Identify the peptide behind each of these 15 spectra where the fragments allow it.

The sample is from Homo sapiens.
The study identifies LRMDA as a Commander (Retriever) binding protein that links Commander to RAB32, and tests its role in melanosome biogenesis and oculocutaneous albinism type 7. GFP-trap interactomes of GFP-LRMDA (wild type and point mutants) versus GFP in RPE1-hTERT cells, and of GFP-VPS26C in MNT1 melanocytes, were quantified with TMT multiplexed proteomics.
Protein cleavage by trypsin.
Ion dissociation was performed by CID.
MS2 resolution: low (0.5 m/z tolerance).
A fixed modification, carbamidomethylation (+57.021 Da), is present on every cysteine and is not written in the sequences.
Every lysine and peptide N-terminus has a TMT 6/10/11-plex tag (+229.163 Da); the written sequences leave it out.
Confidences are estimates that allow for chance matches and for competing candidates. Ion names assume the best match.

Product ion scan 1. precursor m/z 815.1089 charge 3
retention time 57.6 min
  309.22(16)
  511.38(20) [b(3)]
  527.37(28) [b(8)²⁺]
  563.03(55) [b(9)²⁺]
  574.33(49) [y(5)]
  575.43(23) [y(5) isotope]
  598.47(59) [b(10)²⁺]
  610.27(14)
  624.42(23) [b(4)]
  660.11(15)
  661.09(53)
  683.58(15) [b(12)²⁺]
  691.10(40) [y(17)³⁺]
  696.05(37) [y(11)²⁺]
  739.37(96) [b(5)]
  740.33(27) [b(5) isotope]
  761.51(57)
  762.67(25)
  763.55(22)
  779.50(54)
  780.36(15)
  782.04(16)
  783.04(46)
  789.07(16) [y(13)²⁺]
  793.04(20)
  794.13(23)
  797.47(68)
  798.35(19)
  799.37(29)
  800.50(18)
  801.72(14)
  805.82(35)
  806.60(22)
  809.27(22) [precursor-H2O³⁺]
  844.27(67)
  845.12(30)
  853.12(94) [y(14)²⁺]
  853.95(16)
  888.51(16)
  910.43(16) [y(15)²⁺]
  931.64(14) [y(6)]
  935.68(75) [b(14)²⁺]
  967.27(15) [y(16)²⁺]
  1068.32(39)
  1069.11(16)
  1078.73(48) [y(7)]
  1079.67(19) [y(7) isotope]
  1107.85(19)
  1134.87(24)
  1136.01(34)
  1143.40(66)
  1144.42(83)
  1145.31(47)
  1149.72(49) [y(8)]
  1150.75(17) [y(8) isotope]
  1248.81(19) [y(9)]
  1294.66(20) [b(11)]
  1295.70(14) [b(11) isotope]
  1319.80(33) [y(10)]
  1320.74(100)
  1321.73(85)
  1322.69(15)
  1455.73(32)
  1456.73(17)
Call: GSHLDQGEAAVAFKPTSNR (prob. 99%)
Theoretical neutral mass: 2442.3021 Da
Intensity explained: 42%
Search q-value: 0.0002
Neutral mass: 2442.305 Da

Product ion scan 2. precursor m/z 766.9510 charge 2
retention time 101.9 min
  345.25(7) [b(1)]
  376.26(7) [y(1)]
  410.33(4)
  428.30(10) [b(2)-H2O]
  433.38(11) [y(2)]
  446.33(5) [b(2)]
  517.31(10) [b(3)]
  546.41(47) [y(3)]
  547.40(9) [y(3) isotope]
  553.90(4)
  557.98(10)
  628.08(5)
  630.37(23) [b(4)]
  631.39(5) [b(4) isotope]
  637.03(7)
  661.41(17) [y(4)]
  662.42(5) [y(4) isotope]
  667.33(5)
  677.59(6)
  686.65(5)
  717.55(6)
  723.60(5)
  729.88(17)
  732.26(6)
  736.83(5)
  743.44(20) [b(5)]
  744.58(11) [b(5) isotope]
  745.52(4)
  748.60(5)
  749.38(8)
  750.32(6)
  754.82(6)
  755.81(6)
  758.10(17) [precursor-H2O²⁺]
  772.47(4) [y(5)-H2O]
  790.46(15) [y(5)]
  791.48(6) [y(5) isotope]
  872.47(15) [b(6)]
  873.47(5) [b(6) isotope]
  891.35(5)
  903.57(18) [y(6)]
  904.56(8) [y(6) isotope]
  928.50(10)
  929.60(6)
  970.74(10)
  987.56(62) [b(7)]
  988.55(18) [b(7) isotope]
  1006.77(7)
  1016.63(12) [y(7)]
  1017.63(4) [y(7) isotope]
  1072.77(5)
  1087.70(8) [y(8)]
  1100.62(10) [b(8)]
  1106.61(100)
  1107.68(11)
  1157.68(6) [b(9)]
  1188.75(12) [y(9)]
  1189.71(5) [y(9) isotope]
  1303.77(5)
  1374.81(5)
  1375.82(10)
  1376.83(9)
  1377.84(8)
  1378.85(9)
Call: DTALLEDLGK (prob. 99%)
Theoretical neutral mass: 1531.8863 Da
Intensity explained: 57%
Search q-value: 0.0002
Neutral mass: 1531.887 Da

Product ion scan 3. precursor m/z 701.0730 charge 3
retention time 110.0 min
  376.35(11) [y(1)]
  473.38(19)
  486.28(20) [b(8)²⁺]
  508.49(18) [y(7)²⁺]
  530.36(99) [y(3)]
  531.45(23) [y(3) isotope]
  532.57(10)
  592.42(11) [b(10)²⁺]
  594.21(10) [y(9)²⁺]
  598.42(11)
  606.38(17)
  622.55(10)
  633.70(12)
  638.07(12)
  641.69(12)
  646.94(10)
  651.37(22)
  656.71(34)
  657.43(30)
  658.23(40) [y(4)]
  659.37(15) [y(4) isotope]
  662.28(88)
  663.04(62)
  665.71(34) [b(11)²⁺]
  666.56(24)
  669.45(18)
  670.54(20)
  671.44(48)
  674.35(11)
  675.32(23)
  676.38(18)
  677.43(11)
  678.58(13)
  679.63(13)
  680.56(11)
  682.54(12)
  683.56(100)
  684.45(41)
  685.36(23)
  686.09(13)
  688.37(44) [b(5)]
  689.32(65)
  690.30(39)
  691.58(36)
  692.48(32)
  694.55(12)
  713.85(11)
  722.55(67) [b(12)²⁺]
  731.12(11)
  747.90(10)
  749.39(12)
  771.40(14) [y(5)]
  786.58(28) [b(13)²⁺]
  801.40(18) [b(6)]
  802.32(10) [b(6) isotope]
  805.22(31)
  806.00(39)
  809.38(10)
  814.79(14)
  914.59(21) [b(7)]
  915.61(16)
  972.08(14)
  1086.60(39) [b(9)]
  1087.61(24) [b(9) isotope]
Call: ASAQTLLGDPFLQPGK (prob. 99%)
Theoretical neutral mass: 2100.1985 Da
Intensity explained: 33%
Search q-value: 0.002
Neutral mass: 2100.197 Da

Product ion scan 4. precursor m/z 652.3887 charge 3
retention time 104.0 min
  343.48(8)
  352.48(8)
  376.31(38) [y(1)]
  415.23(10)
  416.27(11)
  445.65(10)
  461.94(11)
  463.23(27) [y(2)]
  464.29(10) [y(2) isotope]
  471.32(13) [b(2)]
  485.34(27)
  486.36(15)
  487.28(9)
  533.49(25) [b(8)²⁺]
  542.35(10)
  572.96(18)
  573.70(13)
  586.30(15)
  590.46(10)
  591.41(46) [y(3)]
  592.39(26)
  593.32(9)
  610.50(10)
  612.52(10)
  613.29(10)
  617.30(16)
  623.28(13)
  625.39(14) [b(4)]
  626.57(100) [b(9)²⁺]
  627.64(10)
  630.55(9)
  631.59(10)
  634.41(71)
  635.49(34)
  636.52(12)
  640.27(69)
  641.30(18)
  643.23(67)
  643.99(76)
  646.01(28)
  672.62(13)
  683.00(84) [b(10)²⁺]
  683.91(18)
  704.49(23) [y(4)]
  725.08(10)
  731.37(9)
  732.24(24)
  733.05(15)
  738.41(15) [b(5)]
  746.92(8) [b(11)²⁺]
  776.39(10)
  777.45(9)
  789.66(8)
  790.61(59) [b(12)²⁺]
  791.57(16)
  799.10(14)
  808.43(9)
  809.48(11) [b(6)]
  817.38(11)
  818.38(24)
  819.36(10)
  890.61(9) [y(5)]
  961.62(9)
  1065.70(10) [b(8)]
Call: LQPGIAQQWIQSK (prob. 99%)
Theoretical neutral mass: 1954.1406 Da
Intensity explained: 36%
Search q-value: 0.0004
Neutral mass: 1954.144 Da

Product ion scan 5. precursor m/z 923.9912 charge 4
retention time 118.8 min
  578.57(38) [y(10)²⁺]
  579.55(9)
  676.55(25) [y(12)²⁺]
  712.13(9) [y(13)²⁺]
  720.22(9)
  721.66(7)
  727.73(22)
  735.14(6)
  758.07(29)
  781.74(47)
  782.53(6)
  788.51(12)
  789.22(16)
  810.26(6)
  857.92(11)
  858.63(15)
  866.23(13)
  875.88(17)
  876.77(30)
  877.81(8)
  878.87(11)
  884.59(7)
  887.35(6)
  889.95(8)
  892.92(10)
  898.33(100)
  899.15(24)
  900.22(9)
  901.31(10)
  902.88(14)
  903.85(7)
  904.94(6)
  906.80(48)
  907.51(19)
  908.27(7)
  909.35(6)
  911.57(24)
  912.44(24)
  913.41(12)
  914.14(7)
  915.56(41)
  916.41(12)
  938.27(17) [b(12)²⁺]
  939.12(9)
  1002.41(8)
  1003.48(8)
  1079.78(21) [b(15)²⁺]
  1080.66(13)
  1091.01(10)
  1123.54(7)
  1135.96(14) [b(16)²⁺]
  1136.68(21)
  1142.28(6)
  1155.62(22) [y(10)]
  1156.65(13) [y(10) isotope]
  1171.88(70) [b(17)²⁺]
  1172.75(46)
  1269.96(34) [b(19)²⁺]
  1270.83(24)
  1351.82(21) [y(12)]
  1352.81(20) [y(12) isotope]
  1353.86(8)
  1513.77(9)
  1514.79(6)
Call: LTDPKEDPIYDEPEGLAPVPPQGLYDLPR (prob. 60%)
Neutral mass: 3691.936 Da

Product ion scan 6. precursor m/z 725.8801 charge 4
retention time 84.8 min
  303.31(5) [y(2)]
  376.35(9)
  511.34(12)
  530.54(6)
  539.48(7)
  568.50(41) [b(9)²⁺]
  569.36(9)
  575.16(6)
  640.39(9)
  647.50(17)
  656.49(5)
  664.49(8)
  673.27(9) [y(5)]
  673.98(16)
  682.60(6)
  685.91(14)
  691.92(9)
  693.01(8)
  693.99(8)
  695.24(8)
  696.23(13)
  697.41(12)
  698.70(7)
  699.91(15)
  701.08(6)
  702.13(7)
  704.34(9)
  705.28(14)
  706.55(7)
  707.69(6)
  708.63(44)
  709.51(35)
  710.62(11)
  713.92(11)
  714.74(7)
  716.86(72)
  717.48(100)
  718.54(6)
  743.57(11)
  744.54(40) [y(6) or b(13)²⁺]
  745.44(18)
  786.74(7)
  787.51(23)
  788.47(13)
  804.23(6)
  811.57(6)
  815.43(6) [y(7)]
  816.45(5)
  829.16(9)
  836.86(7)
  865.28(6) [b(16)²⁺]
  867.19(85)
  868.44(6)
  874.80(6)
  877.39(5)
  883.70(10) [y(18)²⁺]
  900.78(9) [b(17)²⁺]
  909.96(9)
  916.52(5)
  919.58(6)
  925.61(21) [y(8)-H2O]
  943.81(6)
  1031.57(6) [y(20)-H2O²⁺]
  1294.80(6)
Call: AHSGAAPWQPLAAPSGASAQAAEQLQR (prob. 90%)
Theoretical neutral mass: 2899.4892 Da
Intensity explained: 16%
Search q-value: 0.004
Neutral mass: 2899.491 Da

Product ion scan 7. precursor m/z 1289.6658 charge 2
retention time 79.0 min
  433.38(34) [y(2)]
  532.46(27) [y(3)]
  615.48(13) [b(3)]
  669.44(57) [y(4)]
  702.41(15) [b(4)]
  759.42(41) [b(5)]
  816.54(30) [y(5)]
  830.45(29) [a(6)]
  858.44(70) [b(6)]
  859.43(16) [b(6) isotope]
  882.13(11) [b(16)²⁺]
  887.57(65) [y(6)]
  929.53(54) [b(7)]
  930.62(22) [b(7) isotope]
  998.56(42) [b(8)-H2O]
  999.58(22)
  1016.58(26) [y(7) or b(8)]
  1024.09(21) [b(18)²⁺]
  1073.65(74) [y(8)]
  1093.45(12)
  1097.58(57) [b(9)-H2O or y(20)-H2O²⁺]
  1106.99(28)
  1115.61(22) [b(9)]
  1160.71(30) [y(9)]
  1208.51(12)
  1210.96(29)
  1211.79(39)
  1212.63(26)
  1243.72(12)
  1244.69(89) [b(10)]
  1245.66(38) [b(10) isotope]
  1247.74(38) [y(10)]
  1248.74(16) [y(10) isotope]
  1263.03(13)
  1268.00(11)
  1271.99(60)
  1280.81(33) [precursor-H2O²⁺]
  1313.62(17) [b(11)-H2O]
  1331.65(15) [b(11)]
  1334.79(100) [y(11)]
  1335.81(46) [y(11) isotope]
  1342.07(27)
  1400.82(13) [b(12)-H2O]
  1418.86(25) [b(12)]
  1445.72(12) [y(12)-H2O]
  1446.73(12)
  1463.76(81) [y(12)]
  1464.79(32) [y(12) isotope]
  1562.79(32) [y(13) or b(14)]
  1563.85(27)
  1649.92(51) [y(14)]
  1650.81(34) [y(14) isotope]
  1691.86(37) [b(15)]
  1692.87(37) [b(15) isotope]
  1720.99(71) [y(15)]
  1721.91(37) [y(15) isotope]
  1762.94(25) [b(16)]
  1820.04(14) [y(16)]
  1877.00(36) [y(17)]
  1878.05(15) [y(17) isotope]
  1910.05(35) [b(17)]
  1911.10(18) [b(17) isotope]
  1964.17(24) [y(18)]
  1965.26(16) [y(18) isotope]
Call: HTFSGVASVESSSGEAFHVGK (prob. 99%)
Theoretical neutral mass: 2577.3229 Da
Intensity explained: 84%
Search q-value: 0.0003
Neutral mass: 2577.317 Da

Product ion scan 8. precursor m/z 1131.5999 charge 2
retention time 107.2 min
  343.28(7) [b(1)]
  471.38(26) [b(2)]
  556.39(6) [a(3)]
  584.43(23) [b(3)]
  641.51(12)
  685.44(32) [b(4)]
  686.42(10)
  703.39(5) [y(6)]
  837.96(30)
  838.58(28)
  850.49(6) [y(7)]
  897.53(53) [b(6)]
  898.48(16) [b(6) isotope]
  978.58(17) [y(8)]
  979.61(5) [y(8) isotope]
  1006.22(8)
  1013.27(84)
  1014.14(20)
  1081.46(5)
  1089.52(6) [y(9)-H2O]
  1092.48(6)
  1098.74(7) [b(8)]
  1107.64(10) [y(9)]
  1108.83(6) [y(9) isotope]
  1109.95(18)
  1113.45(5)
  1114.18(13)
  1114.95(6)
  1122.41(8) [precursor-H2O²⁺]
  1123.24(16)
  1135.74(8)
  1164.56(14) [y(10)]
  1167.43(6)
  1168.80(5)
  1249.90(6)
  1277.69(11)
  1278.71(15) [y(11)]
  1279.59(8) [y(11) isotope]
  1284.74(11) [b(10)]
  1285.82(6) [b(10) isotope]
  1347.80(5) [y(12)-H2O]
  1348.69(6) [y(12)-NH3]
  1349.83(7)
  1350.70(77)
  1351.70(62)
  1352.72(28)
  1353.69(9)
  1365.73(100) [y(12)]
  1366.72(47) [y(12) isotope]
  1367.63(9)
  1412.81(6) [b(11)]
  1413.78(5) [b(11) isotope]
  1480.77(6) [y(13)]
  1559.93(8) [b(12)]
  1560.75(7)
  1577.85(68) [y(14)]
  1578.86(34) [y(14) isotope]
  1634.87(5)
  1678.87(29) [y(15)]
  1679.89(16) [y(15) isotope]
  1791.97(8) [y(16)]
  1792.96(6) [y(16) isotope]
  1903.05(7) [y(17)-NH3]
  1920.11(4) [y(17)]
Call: LQITPDSNGEQFSSLIQR (prob. 99%)
Theoretical neutral mass: 2261.1855 Da
Intensity explained: 56%
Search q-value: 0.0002
Neutral mass: 2261.185 Da

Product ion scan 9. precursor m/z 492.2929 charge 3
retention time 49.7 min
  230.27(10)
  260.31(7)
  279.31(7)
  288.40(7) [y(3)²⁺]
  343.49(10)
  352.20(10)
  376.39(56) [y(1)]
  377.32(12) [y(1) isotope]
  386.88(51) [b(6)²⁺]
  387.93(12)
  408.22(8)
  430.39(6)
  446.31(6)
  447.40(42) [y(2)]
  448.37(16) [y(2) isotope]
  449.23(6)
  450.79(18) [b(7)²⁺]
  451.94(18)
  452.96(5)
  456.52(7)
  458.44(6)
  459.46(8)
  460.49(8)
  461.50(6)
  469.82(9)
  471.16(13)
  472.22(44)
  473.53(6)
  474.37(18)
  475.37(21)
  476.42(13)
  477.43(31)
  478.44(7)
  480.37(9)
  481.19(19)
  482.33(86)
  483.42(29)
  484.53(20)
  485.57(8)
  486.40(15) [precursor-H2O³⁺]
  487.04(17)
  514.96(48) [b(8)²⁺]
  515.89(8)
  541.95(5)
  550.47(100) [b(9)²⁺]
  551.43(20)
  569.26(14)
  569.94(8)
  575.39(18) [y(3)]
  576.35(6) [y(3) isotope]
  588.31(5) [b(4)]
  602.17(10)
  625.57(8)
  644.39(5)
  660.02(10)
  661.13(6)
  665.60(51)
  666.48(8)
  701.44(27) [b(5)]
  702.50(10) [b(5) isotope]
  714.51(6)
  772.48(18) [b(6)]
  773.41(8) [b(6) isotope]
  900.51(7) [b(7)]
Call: AESALAQQAK (prob. 99%)
Theoretical neutral mass: 1473.8557 Da
Intensity explained: 42%
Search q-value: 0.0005
Neutral mass: 1473.857 Da

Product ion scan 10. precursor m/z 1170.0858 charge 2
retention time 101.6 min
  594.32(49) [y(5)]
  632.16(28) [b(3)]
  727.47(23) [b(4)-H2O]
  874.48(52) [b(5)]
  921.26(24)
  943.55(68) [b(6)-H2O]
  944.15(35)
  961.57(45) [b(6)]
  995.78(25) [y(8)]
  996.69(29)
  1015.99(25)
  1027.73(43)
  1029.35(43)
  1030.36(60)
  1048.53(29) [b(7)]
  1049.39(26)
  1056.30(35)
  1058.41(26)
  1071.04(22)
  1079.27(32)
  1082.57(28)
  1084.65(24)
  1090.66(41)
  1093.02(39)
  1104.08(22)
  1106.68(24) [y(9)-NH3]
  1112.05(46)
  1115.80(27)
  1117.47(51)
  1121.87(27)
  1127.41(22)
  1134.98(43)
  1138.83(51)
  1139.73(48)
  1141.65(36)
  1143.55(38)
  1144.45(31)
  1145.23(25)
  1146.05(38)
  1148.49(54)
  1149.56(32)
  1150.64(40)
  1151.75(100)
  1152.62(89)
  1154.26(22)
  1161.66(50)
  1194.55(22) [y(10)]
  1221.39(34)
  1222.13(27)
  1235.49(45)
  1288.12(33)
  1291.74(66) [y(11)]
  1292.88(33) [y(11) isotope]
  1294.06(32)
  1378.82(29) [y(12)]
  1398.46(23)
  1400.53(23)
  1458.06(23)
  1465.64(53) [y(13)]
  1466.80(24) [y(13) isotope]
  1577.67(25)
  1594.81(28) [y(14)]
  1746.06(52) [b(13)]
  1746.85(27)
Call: EWSLESSPAQNWTPPQPR (prob. 90%)
Theoretical neutral mass: 2338.1545 Da
Intensity explained: 27%
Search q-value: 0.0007
Neutral mass: 2338.157 Da

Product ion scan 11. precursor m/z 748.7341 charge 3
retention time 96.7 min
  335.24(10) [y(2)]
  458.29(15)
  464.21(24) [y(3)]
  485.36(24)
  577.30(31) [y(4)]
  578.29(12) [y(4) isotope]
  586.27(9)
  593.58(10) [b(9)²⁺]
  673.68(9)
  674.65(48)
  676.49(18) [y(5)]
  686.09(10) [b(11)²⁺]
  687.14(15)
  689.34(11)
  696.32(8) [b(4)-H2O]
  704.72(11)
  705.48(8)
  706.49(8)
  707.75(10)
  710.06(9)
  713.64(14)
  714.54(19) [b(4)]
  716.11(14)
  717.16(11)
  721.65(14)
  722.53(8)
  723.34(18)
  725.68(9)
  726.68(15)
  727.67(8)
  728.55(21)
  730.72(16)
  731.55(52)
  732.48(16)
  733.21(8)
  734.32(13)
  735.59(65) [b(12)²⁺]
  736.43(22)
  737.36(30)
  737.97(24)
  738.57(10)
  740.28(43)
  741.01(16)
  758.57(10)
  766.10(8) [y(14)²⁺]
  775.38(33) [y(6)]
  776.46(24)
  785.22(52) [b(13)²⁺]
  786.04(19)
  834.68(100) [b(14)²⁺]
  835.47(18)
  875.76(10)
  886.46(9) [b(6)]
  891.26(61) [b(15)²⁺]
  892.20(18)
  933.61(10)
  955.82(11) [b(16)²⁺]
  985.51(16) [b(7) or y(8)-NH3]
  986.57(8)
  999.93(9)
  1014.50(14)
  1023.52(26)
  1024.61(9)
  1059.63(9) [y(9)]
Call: ELQNTAVAEGQVVVLECR (prob. 90%)
Theoretical neutral mass: 2243.1783 Da
Intensity explained: 41%
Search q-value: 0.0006
Neutral mass: 2243.180 Da

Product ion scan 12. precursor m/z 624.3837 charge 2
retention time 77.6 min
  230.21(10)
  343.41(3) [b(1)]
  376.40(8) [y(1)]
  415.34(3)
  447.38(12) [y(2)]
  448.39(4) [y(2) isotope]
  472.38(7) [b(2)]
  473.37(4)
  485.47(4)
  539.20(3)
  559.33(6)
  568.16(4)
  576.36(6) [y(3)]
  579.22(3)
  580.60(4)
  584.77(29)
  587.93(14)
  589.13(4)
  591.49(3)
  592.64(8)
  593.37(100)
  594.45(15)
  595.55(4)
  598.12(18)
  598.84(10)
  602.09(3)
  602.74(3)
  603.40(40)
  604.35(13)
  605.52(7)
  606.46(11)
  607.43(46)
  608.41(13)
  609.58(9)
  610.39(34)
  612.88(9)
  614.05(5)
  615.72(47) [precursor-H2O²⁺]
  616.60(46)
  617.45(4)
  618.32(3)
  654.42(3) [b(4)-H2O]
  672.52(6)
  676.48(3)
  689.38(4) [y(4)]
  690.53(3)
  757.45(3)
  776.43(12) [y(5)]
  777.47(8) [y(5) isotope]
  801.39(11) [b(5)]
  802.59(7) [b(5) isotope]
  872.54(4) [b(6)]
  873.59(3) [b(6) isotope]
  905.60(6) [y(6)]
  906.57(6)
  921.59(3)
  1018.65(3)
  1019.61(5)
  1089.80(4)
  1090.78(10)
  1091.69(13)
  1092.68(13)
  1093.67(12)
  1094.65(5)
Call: LESLEAK (prob. 90%)
Theoretical neutral mass: 1246.7538 Da
Intensity explained: 20%
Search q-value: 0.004
Neutral mass: 1246.753 Da

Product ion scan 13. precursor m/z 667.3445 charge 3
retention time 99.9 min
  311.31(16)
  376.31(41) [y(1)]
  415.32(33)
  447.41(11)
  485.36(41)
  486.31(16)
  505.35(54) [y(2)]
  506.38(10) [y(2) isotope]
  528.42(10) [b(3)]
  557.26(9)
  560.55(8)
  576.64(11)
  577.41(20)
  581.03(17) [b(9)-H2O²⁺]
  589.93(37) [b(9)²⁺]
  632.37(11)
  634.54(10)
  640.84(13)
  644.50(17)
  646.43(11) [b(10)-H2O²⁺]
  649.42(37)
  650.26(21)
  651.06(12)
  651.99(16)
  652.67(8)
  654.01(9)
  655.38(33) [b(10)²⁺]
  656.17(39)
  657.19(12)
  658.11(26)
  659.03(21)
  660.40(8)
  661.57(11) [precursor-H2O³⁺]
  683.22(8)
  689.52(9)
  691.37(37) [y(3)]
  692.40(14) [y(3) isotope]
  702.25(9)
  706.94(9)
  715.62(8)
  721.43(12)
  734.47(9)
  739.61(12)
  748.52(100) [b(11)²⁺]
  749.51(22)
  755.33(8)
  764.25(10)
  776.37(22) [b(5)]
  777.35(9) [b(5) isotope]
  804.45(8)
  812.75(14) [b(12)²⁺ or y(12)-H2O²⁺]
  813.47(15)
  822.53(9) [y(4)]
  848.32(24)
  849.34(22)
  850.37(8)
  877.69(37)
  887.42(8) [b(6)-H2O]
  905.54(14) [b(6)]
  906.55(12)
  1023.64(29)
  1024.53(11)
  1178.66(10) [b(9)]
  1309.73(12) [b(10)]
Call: QAVTFEGTDMWEK (prob. 99%)
Theoretical neutral mass: 1999.0127 Da
Intensity explained: 40%
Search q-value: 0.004
Neutral mass: 1999.012 Da

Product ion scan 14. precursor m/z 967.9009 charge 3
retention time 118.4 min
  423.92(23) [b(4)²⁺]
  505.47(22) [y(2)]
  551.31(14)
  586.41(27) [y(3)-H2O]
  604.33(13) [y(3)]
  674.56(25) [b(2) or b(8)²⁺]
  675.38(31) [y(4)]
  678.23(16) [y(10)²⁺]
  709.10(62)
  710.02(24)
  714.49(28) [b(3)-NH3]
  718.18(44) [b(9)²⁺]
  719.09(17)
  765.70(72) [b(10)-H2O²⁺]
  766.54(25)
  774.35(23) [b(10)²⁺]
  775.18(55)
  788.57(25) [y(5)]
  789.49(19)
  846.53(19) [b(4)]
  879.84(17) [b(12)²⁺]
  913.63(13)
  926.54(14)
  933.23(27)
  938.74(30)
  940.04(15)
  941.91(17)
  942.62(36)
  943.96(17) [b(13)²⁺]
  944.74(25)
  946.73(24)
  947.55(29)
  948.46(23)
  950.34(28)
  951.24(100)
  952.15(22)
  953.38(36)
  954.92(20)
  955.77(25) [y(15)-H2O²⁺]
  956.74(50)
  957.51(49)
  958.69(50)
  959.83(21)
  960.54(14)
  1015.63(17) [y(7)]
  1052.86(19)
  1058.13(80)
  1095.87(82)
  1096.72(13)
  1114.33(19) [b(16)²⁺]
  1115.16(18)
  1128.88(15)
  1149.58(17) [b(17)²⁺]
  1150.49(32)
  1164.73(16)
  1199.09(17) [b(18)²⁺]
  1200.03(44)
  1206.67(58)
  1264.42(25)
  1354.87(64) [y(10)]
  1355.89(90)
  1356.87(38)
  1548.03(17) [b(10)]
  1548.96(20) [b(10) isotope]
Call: SKGDQPLYSIPIENILAVEK (prob. 99%)
Theoretical neutral mass: 2900.6831 Da
Intensity explained: 30%
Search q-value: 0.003
Neutral mass: 2900.681 Da

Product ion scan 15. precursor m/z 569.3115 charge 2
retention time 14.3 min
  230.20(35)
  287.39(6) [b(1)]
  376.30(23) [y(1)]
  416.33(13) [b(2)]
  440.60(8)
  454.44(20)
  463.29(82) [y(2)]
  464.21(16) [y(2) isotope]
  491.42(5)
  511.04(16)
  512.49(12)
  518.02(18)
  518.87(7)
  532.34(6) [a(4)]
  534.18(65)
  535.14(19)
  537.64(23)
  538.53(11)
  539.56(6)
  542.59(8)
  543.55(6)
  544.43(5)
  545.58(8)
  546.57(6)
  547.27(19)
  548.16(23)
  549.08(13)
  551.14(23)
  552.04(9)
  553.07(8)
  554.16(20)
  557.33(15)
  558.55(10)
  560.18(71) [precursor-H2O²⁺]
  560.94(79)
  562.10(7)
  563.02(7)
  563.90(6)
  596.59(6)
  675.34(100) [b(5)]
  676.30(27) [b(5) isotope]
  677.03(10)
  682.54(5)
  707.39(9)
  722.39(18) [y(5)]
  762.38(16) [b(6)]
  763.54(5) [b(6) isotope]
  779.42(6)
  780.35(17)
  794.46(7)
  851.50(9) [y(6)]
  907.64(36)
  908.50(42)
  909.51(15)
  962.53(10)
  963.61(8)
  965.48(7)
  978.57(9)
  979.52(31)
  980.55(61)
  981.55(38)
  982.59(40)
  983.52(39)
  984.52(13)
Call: GEGSDSK (prob. 90%)
Theoretical neutral mass: 1136.6079 Da
Intensity explained: 30%
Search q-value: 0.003
Neutral mass: 1136.608 Da